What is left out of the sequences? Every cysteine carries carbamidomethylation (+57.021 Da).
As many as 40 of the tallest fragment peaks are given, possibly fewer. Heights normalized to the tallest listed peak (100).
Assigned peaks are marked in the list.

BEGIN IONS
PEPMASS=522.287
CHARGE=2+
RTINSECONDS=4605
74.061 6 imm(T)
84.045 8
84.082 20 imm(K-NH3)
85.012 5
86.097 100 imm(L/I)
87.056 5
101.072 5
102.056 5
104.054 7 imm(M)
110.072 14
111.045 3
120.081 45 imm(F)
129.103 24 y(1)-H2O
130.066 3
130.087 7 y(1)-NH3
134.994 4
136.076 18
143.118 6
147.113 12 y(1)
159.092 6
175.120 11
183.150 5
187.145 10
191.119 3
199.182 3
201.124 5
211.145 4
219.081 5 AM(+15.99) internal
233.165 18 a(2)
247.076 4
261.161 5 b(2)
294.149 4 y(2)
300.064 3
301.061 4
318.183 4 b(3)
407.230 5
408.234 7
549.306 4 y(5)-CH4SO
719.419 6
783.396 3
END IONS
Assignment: LFGITFAM(+15.99)K
Match confidence: 98%
PTMs: oxidation on M8; Elemental formula: C50H78N10O12S; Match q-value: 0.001; Species: Kuenenia stuttgartiensis; Observed mass: 1042.559 Da; Order not fixed by the main ion series: L1-F2, I4-A7

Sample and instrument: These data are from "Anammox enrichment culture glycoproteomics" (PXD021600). The study's record names Candidatus Kuenenia stuttgartensis and Candidatus Brocadia sapporoensis. The sample: material: enrichment culture biomass. Protease: trypsin. Mass spectrometer Q Exactive, fragmentation HCD.